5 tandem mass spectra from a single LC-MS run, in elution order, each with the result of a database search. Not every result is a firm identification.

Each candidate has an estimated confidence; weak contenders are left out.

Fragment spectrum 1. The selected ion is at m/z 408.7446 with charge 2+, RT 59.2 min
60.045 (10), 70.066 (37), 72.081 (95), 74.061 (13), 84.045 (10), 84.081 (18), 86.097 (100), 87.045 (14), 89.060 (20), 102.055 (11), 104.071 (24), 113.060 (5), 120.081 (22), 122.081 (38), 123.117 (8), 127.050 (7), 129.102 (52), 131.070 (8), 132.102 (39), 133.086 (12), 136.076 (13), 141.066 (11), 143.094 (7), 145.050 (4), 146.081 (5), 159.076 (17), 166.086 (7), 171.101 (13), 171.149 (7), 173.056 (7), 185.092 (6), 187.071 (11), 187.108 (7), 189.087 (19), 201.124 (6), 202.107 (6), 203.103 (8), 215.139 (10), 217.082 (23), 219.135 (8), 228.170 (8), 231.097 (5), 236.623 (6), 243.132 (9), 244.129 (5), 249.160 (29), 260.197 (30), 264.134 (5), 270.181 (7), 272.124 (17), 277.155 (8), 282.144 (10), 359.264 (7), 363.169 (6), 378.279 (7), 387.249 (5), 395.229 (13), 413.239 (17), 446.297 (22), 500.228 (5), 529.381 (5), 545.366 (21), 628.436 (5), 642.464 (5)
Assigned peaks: 60.045 (immonium S), 72.081 (immonium V), 84.081 (immonium K-NH3), 86.097 (immonium L/I), 132.102 (y1), 173.056 (b2), 215.139 (y4-NH3++), 244.129 (a3), 260.197 (y2), 272.124 (b3), 359.264 (y3), 446.297 (y4), 545.366 (y5)
Call: GDVVSVKL
ID confidence: high, 98%
Could also be: none
Organism: Homo sapiens

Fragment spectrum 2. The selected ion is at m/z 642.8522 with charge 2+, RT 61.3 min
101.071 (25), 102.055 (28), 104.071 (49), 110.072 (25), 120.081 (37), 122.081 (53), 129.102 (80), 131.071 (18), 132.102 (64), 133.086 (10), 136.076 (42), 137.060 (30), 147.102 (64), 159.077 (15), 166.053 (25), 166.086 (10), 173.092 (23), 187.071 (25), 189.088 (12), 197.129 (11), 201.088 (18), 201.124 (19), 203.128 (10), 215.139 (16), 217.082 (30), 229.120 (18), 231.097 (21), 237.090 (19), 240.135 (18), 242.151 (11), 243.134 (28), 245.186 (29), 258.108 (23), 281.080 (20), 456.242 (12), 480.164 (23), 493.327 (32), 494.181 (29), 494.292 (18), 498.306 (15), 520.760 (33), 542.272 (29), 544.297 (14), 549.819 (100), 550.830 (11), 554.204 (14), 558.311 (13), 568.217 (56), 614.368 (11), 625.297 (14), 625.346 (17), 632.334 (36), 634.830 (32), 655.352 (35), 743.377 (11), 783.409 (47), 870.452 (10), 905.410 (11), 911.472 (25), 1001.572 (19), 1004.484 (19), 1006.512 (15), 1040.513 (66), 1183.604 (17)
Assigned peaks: 101.071 (immonium Q), 102.055 (immonium E), 132.102 (y1), 245.186 (y2), 456.242 (b7++), 520.760 (b8++), 542.272 (b4), 655.352 (b5), 783.409 (b6), 911.472 (b7), 1040.513 (b8)
Call: REQQLQQELL
ID confidence: fairly high, 90%
Could also be: none

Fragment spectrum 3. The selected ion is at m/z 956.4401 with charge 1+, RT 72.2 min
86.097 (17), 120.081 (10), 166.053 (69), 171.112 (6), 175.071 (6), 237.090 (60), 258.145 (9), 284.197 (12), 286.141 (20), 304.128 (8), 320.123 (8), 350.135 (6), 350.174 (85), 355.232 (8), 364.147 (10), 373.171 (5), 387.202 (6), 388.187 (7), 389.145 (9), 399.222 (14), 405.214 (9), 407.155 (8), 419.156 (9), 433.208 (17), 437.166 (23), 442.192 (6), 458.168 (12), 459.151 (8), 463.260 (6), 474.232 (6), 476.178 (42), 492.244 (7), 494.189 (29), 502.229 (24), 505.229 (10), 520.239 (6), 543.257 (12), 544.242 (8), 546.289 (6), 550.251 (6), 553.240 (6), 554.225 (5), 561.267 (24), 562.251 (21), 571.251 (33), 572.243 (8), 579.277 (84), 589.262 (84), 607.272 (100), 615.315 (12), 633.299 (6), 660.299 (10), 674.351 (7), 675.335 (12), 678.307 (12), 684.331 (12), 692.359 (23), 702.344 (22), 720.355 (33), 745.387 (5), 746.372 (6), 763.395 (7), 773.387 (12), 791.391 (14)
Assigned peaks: 86.097 (immonium L/I), 120.081 (immonium F), 166.053 (y1), 171.112 (internal GI), 175.071 (b2), 237.090 (y2), 284.197 (internal GII), 286.141 (internal DGI), 320.123 (internal FDG), 350.135 (internal SFD), 350.174 (y3), 355.232 (internal GIIA), 399.222 (internal DGII), 407.155 (internal SFDG), 419.156 (b4-H2O), 433.208 (internal FDGI), 437.166 (b4), 463.260 (y4), 476.178 (b5-H2O), 494.189 (b5), 579.277 (a6), 589.262 (b6-H2O), 607.272 (b6), 692.359 (a7), 702.344 (b7-H2O), 720.355 (b7), 763.395 (a8), 773.387 (b8-H2O), 791.391 (b8)
Call: SSFDGIIAM(+15.99)
ID confidence: high, 98%
Could also be: none
Organism: Homo sapiens

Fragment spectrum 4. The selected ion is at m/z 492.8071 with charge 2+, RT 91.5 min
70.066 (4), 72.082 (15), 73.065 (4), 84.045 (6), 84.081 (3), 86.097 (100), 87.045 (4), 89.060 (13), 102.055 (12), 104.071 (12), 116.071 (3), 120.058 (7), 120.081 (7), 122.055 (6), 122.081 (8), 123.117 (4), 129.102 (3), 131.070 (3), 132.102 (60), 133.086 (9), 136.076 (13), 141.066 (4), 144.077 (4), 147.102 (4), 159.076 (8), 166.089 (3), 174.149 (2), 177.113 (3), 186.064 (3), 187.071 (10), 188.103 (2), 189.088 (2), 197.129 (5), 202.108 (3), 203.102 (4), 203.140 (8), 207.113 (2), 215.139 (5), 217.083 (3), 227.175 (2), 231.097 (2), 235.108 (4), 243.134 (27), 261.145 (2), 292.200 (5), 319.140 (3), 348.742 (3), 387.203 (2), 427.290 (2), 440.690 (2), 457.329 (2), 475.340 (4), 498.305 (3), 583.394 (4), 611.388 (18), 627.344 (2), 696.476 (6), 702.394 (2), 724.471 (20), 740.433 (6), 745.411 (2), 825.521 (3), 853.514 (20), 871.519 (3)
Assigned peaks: 84.045 (immonium E-H2O), 86.097 (immonium L/I), 102.055 (immonium E), 132.102 (y1), 227.175 (internal LI), 243.134 (y2-H2O), 261.145 (y2), 498.305 (b4), 583.394 (a5), 611.388 (b5), 696.476 (a6), 724.471 (b6), 825.521 (a7), 853.514 (b7), 871.519 (y7)
Call: IDRLILEL
ID confidence: medium, 80%
Could also be: LDRLLLEL - very low, 5%

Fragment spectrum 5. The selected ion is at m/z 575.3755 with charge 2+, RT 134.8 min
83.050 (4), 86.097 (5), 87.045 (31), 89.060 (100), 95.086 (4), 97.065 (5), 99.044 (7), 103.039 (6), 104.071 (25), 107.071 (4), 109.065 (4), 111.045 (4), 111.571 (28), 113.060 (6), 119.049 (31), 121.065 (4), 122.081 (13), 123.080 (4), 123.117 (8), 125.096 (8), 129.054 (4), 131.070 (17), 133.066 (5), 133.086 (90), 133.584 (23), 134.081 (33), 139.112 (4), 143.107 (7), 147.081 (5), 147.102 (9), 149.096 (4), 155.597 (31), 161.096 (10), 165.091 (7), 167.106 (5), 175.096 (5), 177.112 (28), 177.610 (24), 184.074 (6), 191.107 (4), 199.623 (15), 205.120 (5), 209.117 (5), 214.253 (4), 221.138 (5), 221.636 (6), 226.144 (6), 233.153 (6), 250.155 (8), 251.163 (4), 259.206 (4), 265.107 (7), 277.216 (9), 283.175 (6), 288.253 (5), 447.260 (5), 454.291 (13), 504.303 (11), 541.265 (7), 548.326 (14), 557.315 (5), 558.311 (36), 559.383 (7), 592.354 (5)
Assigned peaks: no ion series assigned
Call: unassigned

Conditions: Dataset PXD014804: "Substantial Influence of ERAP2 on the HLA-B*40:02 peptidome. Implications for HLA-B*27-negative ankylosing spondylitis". Sample species: Homo sapiens. Sample conditions: strain: HMy2.C1R transfected with HLA-B*40:02; material: B lymphoblastoid cells; extract: HLA class I-bound peptides (W6/32 immunoaffinity, acid elution). Take into account that no protease digestion was applied to these peptides. Precursors were fragmented using HCD; instrument: Q Exactive.